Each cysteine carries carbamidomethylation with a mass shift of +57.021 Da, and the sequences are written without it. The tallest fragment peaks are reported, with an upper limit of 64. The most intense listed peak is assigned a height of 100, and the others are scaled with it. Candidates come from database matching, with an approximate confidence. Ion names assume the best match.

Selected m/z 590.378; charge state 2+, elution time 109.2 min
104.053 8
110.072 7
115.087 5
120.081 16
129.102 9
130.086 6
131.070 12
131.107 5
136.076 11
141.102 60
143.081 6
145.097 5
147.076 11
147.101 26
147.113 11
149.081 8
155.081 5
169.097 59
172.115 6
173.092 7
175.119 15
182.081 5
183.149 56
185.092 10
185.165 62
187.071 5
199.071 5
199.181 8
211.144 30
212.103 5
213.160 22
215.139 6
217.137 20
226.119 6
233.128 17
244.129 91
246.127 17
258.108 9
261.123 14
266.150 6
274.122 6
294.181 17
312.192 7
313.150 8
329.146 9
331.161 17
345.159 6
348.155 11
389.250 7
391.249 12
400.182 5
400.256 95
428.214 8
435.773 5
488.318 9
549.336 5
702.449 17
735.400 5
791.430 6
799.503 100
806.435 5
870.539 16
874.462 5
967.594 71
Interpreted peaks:
175.119	y1
389.250	y3
488.318	y4
702.449	y6
799.503	y7
400.256	y7++
870.539	y8
435.773	y8++
967.594	y9
213.160	b2
391.249	y7-H2O++
185.165	a2
266.150	internal-PAP
312.192	internal-PIT
Leading candidate: IVPAPITVTLR
Assignment confidence: 0.99
Theoretical neutral mass: 1178.7387 Da; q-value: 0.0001; Precursor neutral mass: 1178.741 Da
Another precursor seems to contribute: CLASATADTAAADAAIFK, 3+, precursor 589.96. Ions: y1 147.113, b2 274.122, y2 294.181, b3 345.159, y5 549.336, y7 735.400, y8 806.435

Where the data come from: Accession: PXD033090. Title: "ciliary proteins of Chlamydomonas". This sample is of Chlamydomonas reinhardtii origin. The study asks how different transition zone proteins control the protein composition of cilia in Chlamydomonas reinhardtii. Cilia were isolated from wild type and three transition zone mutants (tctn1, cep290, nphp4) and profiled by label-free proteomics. Sample conditions: strain: 21gr (CC-1690, mt+); genotype: wild type; material: cilia. Enzyme: trypsin. Tandem mass spectra were obtained on Q Exactive HF by means of HCD fragmentation.